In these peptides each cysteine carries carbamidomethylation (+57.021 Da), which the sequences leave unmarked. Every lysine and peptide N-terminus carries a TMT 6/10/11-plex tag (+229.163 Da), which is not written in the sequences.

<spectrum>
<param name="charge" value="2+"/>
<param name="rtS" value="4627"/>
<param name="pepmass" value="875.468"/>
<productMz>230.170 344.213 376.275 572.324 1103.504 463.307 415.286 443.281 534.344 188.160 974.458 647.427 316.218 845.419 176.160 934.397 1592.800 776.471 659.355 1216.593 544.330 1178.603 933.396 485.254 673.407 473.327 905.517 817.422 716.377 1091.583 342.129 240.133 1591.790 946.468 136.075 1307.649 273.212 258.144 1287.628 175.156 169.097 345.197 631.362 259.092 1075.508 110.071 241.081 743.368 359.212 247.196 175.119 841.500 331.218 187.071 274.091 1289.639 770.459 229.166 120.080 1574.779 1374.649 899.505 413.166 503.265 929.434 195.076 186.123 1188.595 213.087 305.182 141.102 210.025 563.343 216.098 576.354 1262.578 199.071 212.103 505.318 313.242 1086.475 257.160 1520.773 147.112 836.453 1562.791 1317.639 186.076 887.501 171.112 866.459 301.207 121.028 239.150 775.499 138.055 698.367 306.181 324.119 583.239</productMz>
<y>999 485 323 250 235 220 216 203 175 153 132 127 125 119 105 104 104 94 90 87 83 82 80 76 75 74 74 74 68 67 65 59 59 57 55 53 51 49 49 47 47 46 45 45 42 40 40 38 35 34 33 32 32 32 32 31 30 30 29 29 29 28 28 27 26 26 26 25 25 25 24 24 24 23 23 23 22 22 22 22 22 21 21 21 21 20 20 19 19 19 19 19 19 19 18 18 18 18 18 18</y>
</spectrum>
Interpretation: NVESGEEELASK
Estimated probability: 0.99
Matched intensity: 67%; Source protein: Serine/threonine-protein phosphatase PGAM5, mitochondrial (PGAM5, Q96HS1); Protein positions: 77-88; Taxon: Homo sapiens; Measured neutral mass: 1748.921 Da
Labelled peaks:
230.17 tag ion
344.21 b1
376.28 y1
572.32 b3
1103.50 b8
463.31 y2
415.29 a2
443.28 b2
534.34 y3
974.46 b7
647.43 y4
316.22 a1
845.42 b6
776.47 y5
659.36 b4
1216.59 b9
544.33 a3
1178.60 y9
905.52 y6
817.42 a6
716.38 b5
1091.58 y8
946.47 a7
1307.65 y10
1287.63 b10
631.36 a4
259.09 EE internal
1075.51 a8
241.08 EE-18 internal
187.07 GE internal
1289.64 y10-18
1374.65 b11
1188.60 a9
1086.48 b8-17
887.50 y6-18
866.46 precursor-18^2
698.37 b5-18

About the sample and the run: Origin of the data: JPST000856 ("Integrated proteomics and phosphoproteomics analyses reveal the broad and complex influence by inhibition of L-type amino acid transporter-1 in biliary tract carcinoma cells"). This one is from Homo sapiens. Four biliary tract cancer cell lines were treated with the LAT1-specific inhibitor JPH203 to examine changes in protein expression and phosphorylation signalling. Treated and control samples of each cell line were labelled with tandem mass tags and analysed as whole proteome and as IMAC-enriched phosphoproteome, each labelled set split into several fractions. The proteins were cleaved with trypsin. Spectra were acquired on Q Exactive.